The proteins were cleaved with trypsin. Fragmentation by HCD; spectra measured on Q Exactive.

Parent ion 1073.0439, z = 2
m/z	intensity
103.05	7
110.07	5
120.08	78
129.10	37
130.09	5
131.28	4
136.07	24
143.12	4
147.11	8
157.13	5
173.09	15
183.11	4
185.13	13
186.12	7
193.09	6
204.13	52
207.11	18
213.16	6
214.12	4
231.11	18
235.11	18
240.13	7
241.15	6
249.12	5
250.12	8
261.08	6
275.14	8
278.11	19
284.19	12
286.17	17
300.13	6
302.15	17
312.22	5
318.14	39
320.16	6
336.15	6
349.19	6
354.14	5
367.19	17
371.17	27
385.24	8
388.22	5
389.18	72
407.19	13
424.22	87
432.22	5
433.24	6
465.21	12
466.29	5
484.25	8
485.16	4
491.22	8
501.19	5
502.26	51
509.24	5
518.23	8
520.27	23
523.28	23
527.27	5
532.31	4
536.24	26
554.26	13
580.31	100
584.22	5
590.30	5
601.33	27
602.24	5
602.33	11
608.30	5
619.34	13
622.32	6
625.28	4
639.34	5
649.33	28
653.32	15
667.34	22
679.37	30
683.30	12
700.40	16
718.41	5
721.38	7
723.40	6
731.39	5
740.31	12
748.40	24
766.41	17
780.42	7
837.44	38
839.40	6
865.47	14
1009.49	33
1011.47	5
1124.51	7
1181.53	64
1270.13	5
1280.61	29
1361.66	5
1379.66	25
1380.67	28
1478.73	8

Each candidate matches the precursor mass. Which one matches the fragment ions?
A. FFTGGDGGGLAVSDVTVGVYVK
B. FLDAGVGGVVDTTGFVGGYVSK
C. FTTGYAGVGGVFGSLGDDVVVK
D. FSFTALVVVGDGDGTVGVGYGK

Choose D, FSFTALVVVGDGDGTVGVGYGK.

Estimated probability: 0.95
Peak identities: 120.08 (imm. F), 129.10 (y1-H2O), 130.09 (y1-NH3), 136.07 (imm. Y), 147.11 (y1), 157.13 (internal AL-CO), 173.09 (internal TA), 185.13 (internal AL), 186.12 (y2-H2O), 204.13 (y2), 207.11 (a2), 213.16 (internal LV), 214.12 (internal GVG), 231.11 (internal FT-H2O), 235.11 (b2), 249.12 (internal FT), 278.11 (internal GYG), 284.19 (internal ALV), 286.17 (internal TAL), 302.15 (internal FTA-H2O), 312.22 (internal LVV), 318.14 (internal SFT-H2O), 320.16 (internal FTA), 336.15 (internal SFT), 349.19 (y3-H2O), 367.19 (y3), 385.24 (internal TALV), 407.19 (y4-NH3), 424.22 (y4), 433.24 (internal FTAL), 465.21 (b4-H2O), 523.28 (y5), 536.24 (b5-H2O), 554.26 (b5), 580.31 (y6), 639.34 (a6), 649.33 (b6-H2O), 667.34 (b6), 679.37 (y7), 748.40 (b7-H2O), 766.41 (b7), 780.42 (y8), 837.44 (y9), 865.47 (b8), 1009.49 (y11), 1124.51 (y12), 1181.53 (y13), 1280.61 (y14), 1361.66 (y15-H2O), 1379.66 (y15), 1380.67 (y15 M+1), 1478.73 (y16)